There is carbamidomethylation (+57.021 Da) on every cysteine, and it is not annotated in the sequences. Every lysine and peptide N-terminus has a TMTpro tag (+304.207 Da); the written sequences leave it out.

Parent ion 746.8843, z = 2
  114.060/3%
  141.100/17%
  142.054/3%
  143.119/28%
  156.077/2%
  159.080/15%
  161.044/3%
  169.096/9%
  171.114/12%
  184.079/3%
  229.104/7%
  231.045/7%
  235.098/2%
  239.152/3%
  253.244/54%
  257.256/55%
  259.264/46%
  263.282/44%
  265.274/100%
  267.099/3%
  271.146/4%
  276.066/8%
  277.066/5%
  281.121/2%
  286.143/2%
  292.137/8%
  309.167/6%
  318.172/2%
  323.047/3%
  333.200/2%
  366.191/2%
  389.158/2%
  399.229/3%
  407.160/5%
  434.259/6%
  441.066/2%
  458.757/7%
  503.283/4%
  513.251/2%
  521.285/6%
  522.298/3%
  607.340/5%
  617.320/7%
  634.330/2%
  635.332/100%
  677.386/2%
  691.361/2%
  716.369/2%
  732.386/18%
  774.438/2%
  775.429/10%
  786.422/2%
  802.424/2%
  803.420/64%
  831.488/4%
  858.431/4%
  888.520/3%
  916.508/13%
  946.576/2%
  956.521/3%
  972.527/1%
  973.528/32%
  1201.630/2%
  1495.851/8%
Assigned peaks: 292.14 y2; 407.16 y3; 858.43 y8; 434.26 b1; 521.29 b2; 635.33 b3; 732.39 b4; 803.42 b5; 916.51 b6; 973.53 b7; 1201.63 b9; 503.28 b2-H2O; 617.32 b3-H2O; 607.34 a3; 775.43 a5
Leading candidate: ESNPALGIDCL
Estimated confidence: 99%
Modified residues: only the fixed ones; Formula: C57[13C]7H106N14[15N]2O22S; Intensity explained: 36%; Bond coverage: 9 of 10; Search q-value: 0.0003; Protein: T-complex protein 1 subunit epsilon (Cct5, G3H7K5); Peptide ends: one end was not made by the enzyme; Order not shown by the fragments: C10-L11

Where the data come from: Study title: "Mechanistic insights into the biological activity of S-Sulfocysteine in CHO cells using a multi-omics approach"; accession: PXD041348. Source organism: Cricetulus griseus. Recorded for this sample: run type: fraction series; strain: CHO-K1 GS; material: cells; extract: tryptic peptides, high pH reversed-phase fraction; fraction: fraction 1. Proteins were digested with trypsin. Spectra were acquired on timsTOF Pro.